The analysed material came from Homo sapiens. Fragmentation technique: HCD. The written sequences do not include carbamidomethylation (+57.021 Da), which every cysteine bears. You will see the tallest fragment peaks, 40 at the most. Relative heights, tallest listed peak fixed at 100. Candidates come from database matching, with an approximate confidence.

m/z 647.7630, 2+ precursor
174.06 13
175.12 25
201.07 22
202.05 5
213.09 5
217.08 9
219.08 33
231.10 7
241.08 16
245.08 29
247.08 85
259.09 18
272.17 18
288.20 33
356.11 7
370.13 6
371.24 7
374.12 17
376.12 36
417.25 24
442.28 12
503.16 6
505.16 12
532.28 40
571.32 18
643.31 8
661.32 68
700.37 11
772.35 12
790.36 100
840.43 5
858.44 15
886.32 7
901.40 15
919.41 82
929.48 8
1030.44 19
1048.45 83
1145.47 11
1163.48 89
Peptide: MDEEEEDEIR
Estimated confidence: 99%
Molecular formula: C50H79N13O25S | Monoisotopic mass: 1293.5031 Da | Explained intensity: 85% | Organism: Homo sapiens | Observed mass: 1293.511 Da
Assignments: {"175.12": "y(1)", "217.08": "int. DE-CO", "219.08": "a(2)", "231.10": "int. EE-CO", "241.08": "int. EE-H2O", "245.08": "int. DE", "247.08": "b(2)", "259.09": "int. EE", "288.20": "y(2)", "356.11": "int. DEE-H2O", "374.12": "int. DEE", "376.12": "b(3)", "417.25": "y(3)", "503.16": "int. DEEE", "505.16": "b(4)", "532.28": "y(4)", "643.31": "y(5)-H2O", "661.32": "y(5)", "772.35": "y(6)-H2O", "790.36": "y(6)", "901.40": "y(7)-H2O", "919.41": "y(7)", "1030.44": "y(8)-H2O", "1048.45": "y(8)", "1145.47": "y(9)-H2O", "1163.48": "y(9)"}